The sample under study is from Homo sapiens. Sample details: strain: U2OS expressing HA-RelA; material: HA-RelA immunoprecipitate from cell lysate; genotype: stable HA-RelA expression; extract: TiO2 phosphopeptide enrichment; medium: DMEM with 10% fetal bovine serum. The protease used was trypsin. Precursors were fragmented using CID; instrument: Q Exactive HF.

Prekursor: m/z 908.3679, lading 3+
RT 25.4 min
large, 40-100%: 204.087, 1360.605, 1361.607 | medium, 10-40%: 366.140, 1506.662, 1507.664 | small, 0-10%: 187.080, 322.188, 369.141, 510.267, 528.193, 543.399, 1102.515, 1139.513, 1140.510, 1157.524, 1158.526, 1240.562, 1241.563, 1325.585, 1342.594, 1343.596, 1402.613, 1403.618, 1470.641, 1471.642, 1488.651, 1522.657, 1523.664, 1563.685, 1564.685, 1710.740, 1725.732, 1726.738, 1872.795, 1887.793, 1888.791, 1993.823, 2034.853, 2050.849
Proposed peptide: EEQYNSTFR plus an N-glycan near 1550 Da; its composition is open 90%
Neutral mass: 2722.082 Da
Marked peaks: {"oxonium HexNAc": 204.087, "oxonium HexHexNAc": 366.140, "oxonium Hex2HexNAc": 528.193, "Y2+Fuc M+1": 1726.738, "Y1+Fuc M+1": 1523.664, "y4": 510.267, "Y1+Fuc": 1522.657, "b3-H2O": 369.141, "y2": 322.188, "Y2+Fuc": 1725.732}